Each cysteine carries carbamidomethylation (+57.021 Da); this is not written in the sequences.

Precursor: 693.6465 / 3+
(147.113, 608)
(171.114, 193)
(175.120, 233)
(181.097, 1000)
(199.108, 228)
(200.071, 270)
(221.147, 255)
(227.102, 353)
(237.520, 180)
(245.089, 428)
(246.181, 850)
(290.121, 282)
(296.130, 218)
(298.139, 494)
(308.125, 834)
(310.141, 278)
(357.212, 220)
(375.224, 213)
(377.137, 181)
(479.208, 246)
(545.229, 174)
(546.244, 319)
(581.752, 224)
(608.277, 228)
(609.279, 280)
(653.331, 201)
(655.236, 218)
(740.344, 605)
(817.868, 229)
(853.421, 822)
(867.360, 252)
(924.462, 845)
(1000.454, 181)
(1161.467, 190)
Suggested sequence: M(ox)PEAVEEESHALSYDEVK
P(correct): 90%
Not ruled out: n/a
Mods: oxidation on M1
Molecular formula: C88H135N21O35S
Calculated monoisotopic mass: 2077.9150 Da
Precursor mass error: +1.3 ppm
Explained intensity: 50%
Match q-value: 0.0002
Protein: ATP-dependent zinc metalloprotease FtsH (ftsH, O69076)
Location: 628-645
Observed mass: 2077.918 Da
Order not shown by the fragments: M1-A4, V5-H10, S13-D15
Annotated peaks: 181.10 is b2-64, 246.18 is y2, 924.46 is y8, 853.42 is y7, 147.11 is y1, 740.34 is y6, 298.14 is internal-PEA, 310.14 is b3-64, 817.87 is y14(2+), 357.21 is y3-18, 375.22 is y3

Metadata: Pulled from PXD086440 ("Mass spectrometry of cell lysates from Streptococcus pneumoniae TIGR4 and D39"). Organisms in this study: Streptococcus pneumoniae TIGR4 and Streptococcus pneumoniae D39. The sample: strain: TIGR4; genotype: wild type; material: cell lysate; extract: size-exclusion fractions 4-5, >10 kDa, SDS-PAGE band. The enzyme used for digestion was trypsin. Instrument | Q Exactive HF.